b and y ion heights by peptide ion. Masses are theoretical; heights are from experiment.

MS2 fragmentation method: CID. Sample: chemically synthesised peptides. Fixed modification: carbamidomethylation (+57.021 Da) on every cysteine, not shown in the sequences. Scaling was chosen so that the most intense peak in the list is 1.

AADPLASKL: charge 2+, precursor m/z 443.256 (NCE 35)
132.102, 0.04 <y1>
143.081, 0.19 <b2>
258.108, 0.55 <b3>
260.197, 0.20 <y2>
266.179, 0.01 <y5^2+>
314.705, 0.23 <y6^2+>
347.229, 0.14 <y3>
355.161, 0.03 <b4>
372.219, 0.51 <y7^2+>
377.708, 0.21 <b8^2+>
407.737, 0.03 <y8^2+>
418.266, 0.15 <y4>
468.245, 0.13 <b5>
531.350, 0.05 <y5>
539.282, 0.18 <b6>
626.314, 0.28 <b7>
628.403, 1.00 <y6>
743.430, 0.68 <y7>
754.409, 0.25 <b8>
814.467, 0.03 <y8>

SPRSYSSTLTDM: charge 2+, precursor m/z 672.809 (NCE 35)
265.085, 0.15 <y2>
339.664, 0.01 <b6^2+>
341.193, 0.05 <b3>
366.133, 0.20 <y3>
383.180, 0.01 <b7^2+>
428.225, 0.04 <b4>
433.704, 0.01 <b8^2+>
479.217, 0.16 <y4>
490.246, 0.21 <b9^2+>
540.770, 0.31 <b10^2+>
580.265, 0.32 <y5>
580.766, 0.32 <y10^2+>
591.289, 0.13 <b5>
598.283, 1.00 <b11^2+>
629.293, 0.03 <y11^2+>
678.321, 0.04 <b6>
754.329, 0.06 <y7>
765.353, 0.22 <b7>
866.400, 0.19 <b8>
917.392, 0.04 <y8>
979.484, 0.58 <b9>
1004.424, 0.01 <y9>
1080.532, 0.34 <b10>
1195.559, 0.05 <b11>

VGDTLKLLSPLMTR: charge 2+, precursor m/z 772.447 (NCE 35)
272.124, 0.04 <b3>
276.167, 0.02 <y2>
364.221, 0.01 <b7^2+>
373.172, 0.05 <b4>
407.207, 0.03 <y3>
409.234, 0.02 <y7^2+>
464.279, 0.01 <b9^2+>
486.256, 0.19 <b5>
520.291, 0.03 <y4>
529.823, 0.10 <y9^2+>
569.348, 0.02 <b11^2+>
586.365, 0.03 <y10^2+>
614.351, 0.14 <b6>
617.344, 0.43 <y5>
636.889, 0.29 <y11^2+>
685.392, 0.06 <b13^2+>
694.403, 0.06 <y12^2+>
704.376, 0.90 <y6>
722.913, 0.16 <y13^2+>
727.435, 0.40 <b7>
817.460, 0.96 <y7>
840.519, 0.35 <b8>
927.551, 0.18 <b9>
930.544, 1.00 <y8>
1024.604, 0.01 <b10>
1058.639, 0.48 <y9>
1137.688, 0.02 <b11>
1171.723, 0.07 <y10>
1268.728, 0.03 <b12>
1272.771, 0.01 <y11>
1369.776, 0.04 <b13>
1387.798, 0.01 <y12>

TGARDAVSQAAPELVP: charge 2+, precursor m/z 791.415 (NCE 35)
230.114, 0.01 <b3>
328.223, 0.01 <y3>
386.215, 0.01 <b4>
457.266, 0.01 <y4>
479.241, 0.01 <b10^2+>
501.242, 0.01 <b5>
514.760, 0.01 <b11^2+>
554.318, 0.03 <y5>
563.286, 0.01 <b12^2+>
572.279, 0.01 <b6>
625.356, 0.01 <y6>
627.807, 0.01 <b13^2+>
671.347, 0.02 <b7>
676.862, 0.01 <y13^2+>
684.349, 0.18 <b14^2+>
733.884, 1.00 <b15^2+>
824.451, 0.01 <y8>
886.438, 0.01 <b9>
911.483, 0.01 <y9>
957.475, 0.02 <b10>
1010.552, 0.01 <y10>
1028.512, 0.09 <b11>
1081.589, 0.01 <y11>
1125.565, 0.01 <b12>
1196.616, 0.01 <y12>
1254.607, 0.01 <b13>
1367.691, 0.01 <b14>
1466.760, 0.01 <b15>

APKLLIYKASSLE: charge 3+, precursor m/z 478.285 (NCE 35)
148.060, 0.06 <y1>
149.100, 0.01 <b3^2+>
169.097, 0.01 <b2>
261.145, 0.02 <y2>
262.184, 0.01 <b5^2+>
297.192, 0.01 <b3>
318.726, 0.09 <b6^2+>
348.177, 0.02 <y3>
399.206, 0.13 <y7^2+>
400.257, 0.04 <b7^2+>
410.276, 0.01 <b4>
435.209, 0.02 <y4>
455.748, 0.05 <y8^2+>
464.305, 0.04 <b8^2+>
499.823, 0.02 <b9^2+>
506.246, 0.04 <y5>
512.290, 0.01 <y9^2+>
523.360, 0.08 <b5>
543.340, 0.10 <b10^2+>
586.856, 0.14 <b11^2+>
634.341, 0.13 <y6>
636.444, 0.10 <b6>
643.398, 1.00 <b12^2+>
681.406, 0.02 <y12^2+>
797.404, 0.12 <y7>
799.508, 0.05 <b7>
910.488, 0.01 <y8>
927.603, 0.01 <b8>
998.640, 0.01 <b9>
1023.572, 0.01 <y9>
1085.672, 0.01 <b10>

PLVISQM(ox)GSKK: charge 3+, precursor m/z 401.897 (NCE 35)
138.108, 0.01 <y2^2+>
147.113, 0.01 <y1>
211.144, 0.20 <b2>
275.208, 0.01 <y2>
283.652, 0.05 <y5^2+>
310.213, 0.12 <b3>
347.681, 0.02 <y6^2+>
362.240, 0.02 <y3>
391.197, 0.11 <y7^2+>
419.261, 0.09 <y4>
423.297, 0.05 <b4>
447.739, 0.20 <y8^2+>
497.273, 1.00 <y9^2+>
510.329, 0.03 <b5>
529.289, 0.01 <b10^2+>
553.816, 0.33 <y10^2+>
566.297, 0.09 <y5>
638.387, 0.03 <b6>
694.355, 0.01 <y6>
781.387, 0.04 <y7>
785.423, 0.01 <b7>
842.444, 0.01 <b8>
894.471, 0.01 <y8>
929.476, 0.01 <b9>

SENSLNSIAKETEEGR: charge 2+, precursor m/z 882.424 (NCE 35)
331.125, 0.03 <b3>
361.183, 0.14 <y3>
418.157, 0.06 <b4>
460.228, 0.01 <y8^2+>
490.226, 0.06 <y4>
531.241, 0.04 <b5>
560.286, 0.03 <y10^2+>
587.291, 0.01 <b11^2+>
591.273, 0.39 <y5>
617.307, 0.09 <y11^2+>
637.815, 0.02 <b12^2+>
645.284, 0.03 <b6>
673.849, 0.13 <y12^2+>
702.336, 0.12 <b13^2+>
717.365, 0.25 <y13^2+>
720.316, 0.46 <y6>
732.316, 0.07 <b7>
774.387, 0.71 <y14^2+>
795.368, 0.02 <b15^2+>
838.908, 0.13 <y15^2+>
845.400, 0.10 <b8>
848.411, 0.50 <y7>
916.437, 0.03 <b9>
919.448, 1.00 <y8>
1032.532, 0.28 <y9>
1044.532, 0.02 <b10>
1119.564, 0.45 <y10>
1173.575, 0.18 <b11>
1233.607, 0.52 <y11>
1274.622, 0.03 <b12>
1346.691, 0.09 <y12>
1403.665, 0.11 <b13>
1433.723, 0.03 <y13>
1532.708, 0.12 <b14>
1547.766, 0.01 <y14>
1589.729, 0.03 <b15>

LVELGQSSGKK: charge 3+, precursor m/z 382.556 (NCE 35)
147.113, 0.02 <y1>
166.618, 0.01 <y3^2+>
210.134, 0.01 <y4^2+>
213.160, 1.00 <b2>
253.650, 0.03 <y5^2+>
275.208, 0.01 <y2>
317.680, 0.02 <y6^2+>
332.229, 0.02 <y3>
342.202, 0.12 <b3>
346.190, 0.28 <y7^2+>
402.732, 0.60 <y8^2+>
419.261, 0.04 <y4>
455.286, 0.06 <b4>
500.277, 0.01 <b10^2+>
506.293, 0.10 <y5>
512.308, 0.02 <b5>
516.788, 0.72 <y10^2+>
634.352, 0.01 <y6>
640.366, 0.02 <b6>
691.373, 0.07 <y7>
727.398, 0.01 <b7>
804.457, 0.01 <y8>
814.430, 0.01 <b8>
871.452, 0.01 <b9>
933.500, 0.01 <y9>

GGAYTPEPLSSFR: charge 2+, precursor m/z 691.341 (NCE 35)
322.187, 0.03 <y2>
349.151, 0.03 <b4>
353.698, 0.01 <y6^2+>
409.219, 0.03 <y3>
418.219, 0.01 <y7^2+>
450.198, 0.23 <b5>
466.745, 0.04 <y8^2+>
496.251, 0.04 <y4>
517.269, 0.07 <y9^2+>
547.251, 0.01 <b6>
598.801, 0.04 <y10^2+>
609.336, 0.01 <y5>
634.320, 0.04 <y11^2+>
662.830, 0.02 <y12^2+>
676.294, 0.08 <b7>
706.388, 0.11 <y6>
773.346, 0.01 <b8>
835.431, 0.02 <y7>
886.430, 0.02 <b9>
932.484, 1.00 <y8>
973.463, 0.02 <b10>
1033.531, 0.17 <y9>
1060.495, 0.02 <b11>
1196.595, 0.01 <y10>
1207.563, 0.02 <b12>

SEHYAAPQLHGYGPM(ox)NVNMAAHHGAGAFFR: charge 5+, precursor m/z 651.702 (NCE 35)
217.082, 0.01 <b2>
235.132, 0.01 <y3^2+>
259.106, 0.01 <b4^2+>
288.149, 0.01 <y8^3+>
299.161, 0.01 <y5^2+>
322.187, 0.01 <y2>
330.143, 0.01 <b6^2+>
354.141, 0.02 <b3>
357.514, 0.01 <y10^3+>
363.190, 0.01 <y7^2+>
378.849, 0.01 <b10^3+>
381.193, 0.01 <y11^3+>
397.856, 0.01 <b11^3+>
424.873, 0.01 <y12^3+>
431.720, 0.02 <y8^2+>
442.698, 0.02 <b8^2+>
452.211, 0.01 <b12^3+>
462.888, 0.04 <y13^3+>
469.256, 0.01 <y3>
471.218, 0.02 <b13^3+>
495.910, 0.04 <y14^3+>
499.241, 0.03 <b9^2+>
500.249, 0.03 <y9^2+>
503.569, 0.04 <b14^3+>
517.204, 0.03 <b4>
533.925, 0.04 <y15^3+>
535.768, 0.04 <y10^2+>
540.293, 0.01 <y4>
552.581, 0.13 <b15^3+>
567.770, 0.03 <b10^2+>
571.286, 0.19 <y11^2+>
582.937, 0.01 <y16^3+>
588.241, 0.03 <b5>
590.595, 0.16 <b16^3+>
596.281, 0.04 <b11^2+>
597.314, 0.03 <y5>
615.287, 0.03 <y17^3+>
623.618, 0.25 <b17^3+>
634.295, 0.11 <y18^3+>
636.806, 0.19 <y12^2+>
659.278, 0.03 <b6>
661.632, 0.01 <b18^3+>
668.352, 0.01 <y6>
677.812, 0.07 <b12^2+>
688.649, 0.01 <y19^3+>
693.828, 1.00 <y13^2+>
705.312, 0.06 <b19^3+>
706.323, 0.35 <b13^2+>
707.656, 0.08 <y20^3+>
725.373, 0.03 <y7>
743.362, 0.06 <y14^2+>
752.670, 0.02 <b21^3+>
753.343, 0.03 <y21^3+>
754.849, 0.02 <b14^2+>
756.331, 0.03 <b7>
791.037, 0.01 <y22^3+>
798.357, 0.02 <b22^3+>
800.383, 0.16 <y15^2+>
828.367, 0.25 <b15^2+>
833.723, 0.01 <y23^3+>
844.043, 0.02 <b23^3+>
862.432, 0.03 <y8>
884.390, 0.02 <b8>
885.389, 0.35 <b16^2+>
886.729, 0.09 <b25^3+>
889.753, 0.01 <y25^3+>
905.736, 0.01 <b26^3+>
913.432, 0.01 <y26^3+>
922.428, 0.01 <y17^2+>
929.415, 0.01 <b27^3+>
934.923, 0.03 <b17^2+>
950.938, 0.01 <y18^2+>
967.787, 0.01 <y27^3+>
978.438, 0.01 <b28^3+>
991.944, 0.02 <b18^2+>
997.474, 0.01 <b9>
999.491, 0.01 <y9>
1013.473, 0.01 <y28^3+>
1027.461, 0.01 <b29^3+>
1056.487, 0.01 <y29^3+>
1057.465, 0.01 <b19^2+>
1070.528, 0.01 <y10>
1092.983, 0.01 <b20^2+>
1128.502, 0.01 <b21^2+>
1134.533, 0.01 <b10>
1141.565, 0.01 <y11>
1191.554, 0.01 <b11>
1354.617, 0.01 <b12>
1411.639, 0.01 <b13>
1485.717, 0.01 <y14>
1540.688, 0.01 <b29^2+>

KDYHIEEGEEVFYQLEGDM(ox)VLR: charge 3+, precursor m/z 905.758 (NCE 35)
267.657, 0.01 <y4^2+>
288.203, 0.04 <y2>
325.171, 0.01 <y5^2+>
329.171, 0.01 <b5^2+>
387.271, 0.04 <y3>
407.193, 0.01 <b3>
418.203, 0.02 <y7^2+>
458.214, 0.03 <b7^2+>
486.725, 0.01 <b8^2+>
534.307, 0.07 <y4>
544.251, 0.03 <b4>
551.246, 0.02 <b9^2+>
615.767, 0.05 <b10^2+>
620.306, 0.06 <y10^2+>
649.334, 0.12 <y5>
657.336, 0.10 <b5>
665.302, 0.19 <b11^2+>
693.840, 0.04 <y11^2+>
706.355, 0.60 <y6>
738.836, 0.38 <b12^2+>
743.374, 0.03 <y12^2+>
786.378, 0.07 <b6>
807.895, 0.02 <y13^2+>
820.367, 0.46 <b13^2+>
835.398, 0.67 <y7>
872.417, 0.02 <y14^2+>
884.397, 0.95 <b14^2+>
915.421, 0.04 <b7>
940.939, 0.97 <b15^2+>
948.482, 0.41 <y8>
965.449, 0.02 <y16^2+>
972.442, 0.04 <b8>
1005.460, 1.00 <b16^2+>
1029.970, 0.07 <y17^2+>
1033.971, 0.23 <b17^2+>
1076.541, 0.22 <y9>
1086.512, 0.09 <y18^2+>
1091.484, 0.10 <b18^2+>
1101.485, 0.02 <b9>
1165.002, 0.15 <b19^2+>
1214.536, 0.28 <b20^2+>
1230.527, 0.05 <b10>
1236.573, 0.11 <y20^2+>
1239.604, 0.20 <y10>
1271.078, 0.48 <b21^2+>
1329.596, 0.09 <b11>
1386.672, 0.10 <y11>
1476.664, 0.06 <b12>
1485.741, 0.01 <y12>
1614.783, 0.01 <y13>
1639.728, 0.03 <b13>
1743.826, 0.01 <y14>
1767.786, 0.01 <b14>
1800.847, 0.01 <y15>

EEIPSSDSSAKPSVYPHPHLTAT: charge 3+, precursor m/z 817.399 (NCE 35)
259.092, 0.34 <b2>
292.150, 0.02 <y3>
320.177, 0.01 <y6^2+>
372.177, 0.46 <b3>
388.706, 0.04 <y7^2+>
405.234, 0.04 <y4>
437.233, 0.19 <y8^2+>
469.229, 0.01 <b4>
518.764, 0.30 <y9^2+>
542.293, 0.01 <y5>
556.261, 0.02 <b5>
566.262, 0.01 <b11^2+>
568.298, 0.04 <y10^2+>
639.346, 0.25 <y6>
643.293, 0.06 <b6>
658.304, 0.03 <b13^2+>
660.341, 1.00 <y12^2+>
707.838, 0.10 <b14^2+>
724.388, 0.35 <y13^2+>
758.320, 0.06 <b7>
776.405, 0.10 <y7>
789.370, 0.09 <b15^2+>
803.423, 0.23 <y15^2+>
837.896, 0.06 <b16^2+>
845.352, 0.02 <b8>
846.939, 0.76 <y16^2+>
873.458, 0.76 <y8>
904.452, 0.55 <y17^2+>
906.426, 0.14 <b17^2+>
947.968, 0.62 <y18^2+>
954.952, 0.01 <b18^2+>
1003.421, 0.07 <b10>
1023.482, 0.05 <b19^2+>
1036.521, 0.36 <y9>
1080.024, 0.15 <b20^2+>
1130.548, 0.13 <b21^2+>
1131.516, 0.11 <b11>
1135.589, 0.04 <y10>
1166.066, 0.02 <b22^2+>
1222.621, 0.05 <y11>
1319.674, 0.20 <y12>
1414.670, 0.02 <b14>
1447.769, 0.01 <y13>
1577.733, 0.04 <b15>

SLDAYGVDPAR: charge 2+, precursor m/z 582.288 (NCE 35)
175.119, 0.01 <y1>
201.123, 0.08 <b2>
246.156, 0.01 <y2>
279.156, 0.01 <y5^2+>
316.150, 0.15 <b3>
343.209, 0.22 <y3>
387.187, 0.17 <b4>
389.198, 0.02 <y7^2+>
424.717, 0.01 <y8^2+>
458.236, 0.56 <y4>
482.230, 0.05 <y9^2+>
550.251, 0.38 <b5>
557.304, 0.17 <y5>
607.272, 0.07 <b6>
614.326, 1.00 <y6>
706.341, 0.28 <b7>
777.389, 0.48 <y7>
821.368, 0.14 <b8>
848.426, 0.14 <y8>
918.420, 0.01 <b9>
963.453, 0.34 <y9>
989.457, 0.02 <b10>

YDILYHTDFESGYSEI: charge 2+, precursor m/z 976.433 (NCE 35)
279.098, 0.01 <b2>
348.177, 0.12 <y3>
392.182, 0.06 <b3>
505.266, 0.03 <b4>
511.235, 0.06 <b8^2+>
511.240, 0.06 <y4>
568.261, 0.06 <y5>
649.290, 0.01 <b10^2+>
655.293, 0.25 <y6>
668.329, 0.05 <b5>
692.806, 0.01 <b11^2+>
721.317, 0.12 <b12^2+>
724.304, 0.01 <y12^2+>
780.846, 0.06 <y13^2+>
784.336, 0.17 <y7>
802.849, 0.24 <b13^2+>
805.388, 0.13 <b6>
837.388, 0.25 <y14^2+>
846.365, 0.26 <b14^2+>
894.902, 0.03 <y15^2+>
906.436, 0.14 <b7>
910.886, 0.89 <b15^2+>
931.404, 0.12 <y8>
1021.463, 0.23 <b8>
1046.431, 0.02 <y9>
1147.479, 0.06 <y10>
1168.531, 0.42 <b9>
1284.538, 0.17 <y11>
1297.573, 1.00 <b10>
1384.606, 0.38 <b11>
1441.627, 0.23 <b12>
1447.601, 0.13 <y12>
1560.685, 0.06 <y13>
1604.690, 0.80 <b13>
1673.769, 0.06 <y14>
1691.722, 0.22 <b14>
1820.765, 0.01 <b15>